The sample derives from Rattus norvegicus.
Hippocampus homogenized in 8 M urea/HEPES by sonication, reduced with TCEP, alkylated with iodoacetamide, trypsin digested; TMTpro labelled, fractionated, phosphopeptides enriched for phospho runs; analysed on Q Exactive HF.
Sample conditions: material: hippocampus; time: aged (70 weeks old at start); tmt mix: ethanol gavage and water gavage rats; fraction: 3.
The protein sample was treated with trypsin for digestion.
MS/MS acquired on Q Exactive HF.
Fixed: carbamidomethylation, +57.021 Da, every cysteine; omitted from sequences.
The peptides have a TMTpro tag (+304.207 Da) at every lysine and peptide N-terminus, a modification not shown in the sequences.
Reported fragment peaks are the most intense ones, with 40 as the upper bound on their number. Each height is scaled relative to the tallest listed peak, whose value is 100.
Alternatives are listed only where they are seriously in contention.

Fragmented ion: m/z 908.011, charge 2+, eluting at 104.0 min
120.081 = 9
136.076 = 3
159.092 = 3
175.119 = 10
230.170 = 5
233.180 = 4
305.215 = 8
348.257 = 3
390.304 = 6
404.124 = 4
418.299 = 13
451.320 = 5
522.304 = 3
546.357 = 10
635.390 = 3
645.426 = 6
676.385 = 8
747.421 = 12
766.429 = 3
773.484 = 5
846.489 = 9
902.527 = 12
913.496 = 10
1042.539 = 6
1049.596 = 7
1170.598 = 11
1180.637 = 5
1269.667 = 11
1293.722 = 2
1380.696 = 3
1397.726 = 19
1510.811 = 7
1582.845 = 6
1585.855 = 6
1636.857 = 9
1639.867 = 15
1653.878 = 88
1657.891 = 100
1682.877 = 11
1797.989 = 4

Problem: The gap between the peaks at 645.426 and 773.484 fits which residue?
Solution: The residue mass of glutamine (Q) is 128.059, which matches the gap of 128.058.

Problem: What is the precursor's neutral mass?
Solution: It is 1814.007 Da, since (m/z − 1.00728) × 2 gives that value.

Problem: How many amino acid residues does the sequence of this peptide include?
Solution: 12 residues in total.

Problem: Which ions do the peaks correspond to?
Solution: y1+ +R at 175.119, y4+ +SFL at 522.304, y5+ +L at 635.390, y6+ +M at 766.429, y7+ +F at 913.496, y8+ +E at 1042.539, y9+ +Q at 1170.598, y10+ +V at 1269.667, y11+ +Q at 1397.726, b1+ +L at 418.299, b2+ +Q at 546.357, b3+ +V at 645.426, b4+ +Q at 773.484, b5+ +E at 902.527, b6+ +F at 1049.596, b7+ +M at 1180.637, b8+ +L at 1293.722, y11-NH3+ at 1380.696, a1+ at 390.304, F immonium at 120.081, tag ion at 305.215

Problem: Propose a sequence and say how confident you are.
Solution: {"LQVQEFMLSFLR": 0.99}

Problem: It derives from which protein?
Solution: 1-phosphatidylinositol 4,5-bisphosphate phosphodiesterase gamma-1 (Plcg1, P10686), residues 271 to 282.